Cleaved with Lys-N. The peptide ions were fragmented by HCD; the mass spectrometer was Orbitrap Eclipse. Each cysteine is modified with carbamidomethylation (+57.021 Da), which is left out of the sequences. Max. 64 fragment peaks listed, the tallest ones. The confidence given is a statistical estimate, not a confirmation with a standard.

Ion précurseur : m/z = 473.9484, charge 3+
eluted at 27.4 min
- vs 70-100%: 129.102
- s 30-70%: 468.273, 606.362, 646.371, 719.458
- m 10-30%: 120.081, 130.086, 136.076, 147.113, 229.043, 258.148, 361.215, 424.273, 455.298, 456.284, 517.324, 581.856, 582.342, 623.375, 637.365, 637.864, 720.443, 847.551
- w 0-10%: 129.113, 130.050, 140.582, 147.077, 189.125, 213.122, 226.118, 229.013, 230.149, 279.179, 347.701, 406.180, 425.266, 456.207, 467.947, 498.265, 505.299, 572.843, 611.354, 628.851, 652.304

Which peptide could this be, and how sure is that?
KEESVKLFRGVK, 0.99

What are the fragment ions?
147.113 [y1], 606.362 [y5], 719.458 [y6], 847.551 [y7], 424.273 [y7^2+], 517.324 [y9^2+], 581.856 [y10^2+], 646.371 [y11^2+], 258.148 [b2], 637.365 [b11^2+], 129.102 [y1-H2O], 130.086 [y1-NH3], 572.843 [y10-H2O^2+], 637.864 [y11-NH3^2+], 456.207 [b4-H2O], 628.851 [b11-NH3^2+], 230.149 [a2], 467.947 [precursor-H2O^3+], 468.273 [precursor-NH3^3+], 120.081 [imm(F)], 129.113 [imm(R)]

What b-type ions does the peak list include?
b2 and b11.

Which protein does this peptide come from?
Atlastin-1 (ATL1, Q8WXF7), residues 395 to 406.